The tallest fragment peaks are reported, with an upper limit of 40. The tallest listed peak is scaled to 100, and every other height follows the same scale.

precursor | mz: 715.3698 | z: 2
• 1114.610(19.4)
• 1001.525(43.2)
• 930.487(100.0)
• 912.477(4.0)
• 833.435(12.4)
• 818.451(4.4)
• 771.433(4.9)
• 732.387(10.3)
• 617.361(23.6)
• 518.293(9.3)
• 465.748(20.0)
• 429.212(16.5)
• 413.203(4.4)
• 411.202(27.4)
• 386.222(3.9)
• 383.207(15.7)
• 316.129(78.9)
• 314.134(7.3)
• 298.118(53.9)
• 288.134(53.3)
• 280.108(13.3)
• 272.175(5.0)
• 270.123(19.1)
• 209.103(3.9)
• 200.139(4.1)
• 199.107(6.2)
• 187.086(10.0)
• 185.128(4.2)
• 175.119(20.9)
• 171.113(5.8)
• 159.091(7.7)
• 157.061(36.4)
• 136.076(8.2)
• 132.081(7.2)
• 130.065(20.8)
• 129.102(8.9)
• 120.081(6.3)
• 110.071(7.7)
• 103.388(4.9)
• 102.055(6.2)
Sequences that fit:
1. EWIAPTDVTIER (0.99)
Intensity explained: 74%
Bond coverage: 8 of 11
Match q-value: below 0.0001
Taxon: Aliivibrio salmonicida
Neutral mass: 1428.725 Da
Stretches of unproven order: E1-W2, T9-E11
Interpreted peaks: 930.487: y8 | 316.129: b2 | 298.118: b2-H2O | 288.134: a2 | 1001.525: y9 | 411.202: b3-H2O | 617.361: y5 | 175.119: y1 | 465.748: y8^2 | 1114.610: y10 | 429.212: b3 | 833.435: y7 | 732.387: y6 | 518.293: y4 | 159.091: Imm-W | 314.134: internal PTD | 102.055: a1 | 199.107: internal PT | 171.113: internal PT-CO | 413.203: internal PTDV | 185.128: internal IA | 912.477: y8-H2O

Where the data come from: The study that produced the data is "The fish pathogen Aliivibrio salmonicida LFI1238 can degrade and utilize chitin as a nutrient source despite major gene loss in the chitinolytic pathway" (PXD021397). Derived from Aliivibrio salmonicida LFI1238. The sample: strain: LFI1238; medium: minimal medium with 1% beta-chitin as sole carbon source; time: mid-exponential phase. The protease here was trypsin. Mass spectrometer: Q Exactive. Fragmentation method: HCD.